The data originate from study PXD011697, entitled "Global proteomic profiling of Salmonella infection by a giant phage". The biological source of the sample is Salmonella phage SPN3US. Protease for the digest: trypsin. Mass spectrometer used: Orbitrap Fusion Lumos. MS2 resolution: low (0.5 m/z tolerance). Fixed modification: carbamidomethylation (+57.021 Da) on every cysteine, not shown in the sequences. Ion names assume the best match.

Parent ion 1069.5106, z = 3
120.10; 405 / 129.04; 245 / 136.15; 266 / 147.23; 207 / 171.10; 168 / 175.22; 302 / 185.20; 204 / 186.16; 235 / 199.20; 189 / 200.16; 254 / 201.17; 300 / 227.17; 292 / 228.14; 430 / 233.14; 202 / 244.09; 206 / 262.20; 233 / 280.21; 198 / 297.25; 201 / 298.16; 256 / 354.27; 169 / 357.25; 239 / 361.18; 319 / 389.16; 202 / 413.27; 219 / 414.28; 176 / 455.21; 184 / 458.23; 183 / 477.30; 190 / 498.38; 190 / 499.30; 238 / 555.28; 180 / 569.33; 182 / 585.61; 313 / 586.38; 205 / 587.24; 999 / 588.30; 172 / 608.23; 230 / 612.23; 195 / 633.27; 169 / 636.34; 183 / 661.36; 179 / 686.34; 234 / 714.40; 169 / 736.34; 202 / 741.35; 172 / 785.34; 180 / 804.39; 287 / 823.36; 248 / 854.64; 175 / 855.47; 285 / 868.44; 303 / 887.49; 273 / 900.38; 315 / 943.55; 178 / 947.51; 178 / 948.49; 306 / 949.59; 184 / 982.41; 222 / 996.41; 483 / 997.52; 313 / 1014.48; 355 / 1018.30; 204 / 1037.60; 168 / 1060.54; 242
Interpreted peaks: 175.22 is y1, 361.18 is y2, 587.24 is y4, 686.34 is y5, 823.36 is y6, 900.38 is y14 2+, 1014.48 is y16 2+, 228.14 is b2, 413.27 is b4, 633.27 is b6, 200.16 is a2, 120.10 is imm. F, 136.15 is imm. Y, 588.30 is y4 isotope
Possible peptides:
- NLGQGYVNFGEPMPLM[Oxidation]TYLNQHVPEWR (prob. 80%)
- NLGQGYVNFGEPM[Oxidation]PLMTYLNQHVPEWR (prob. 5%)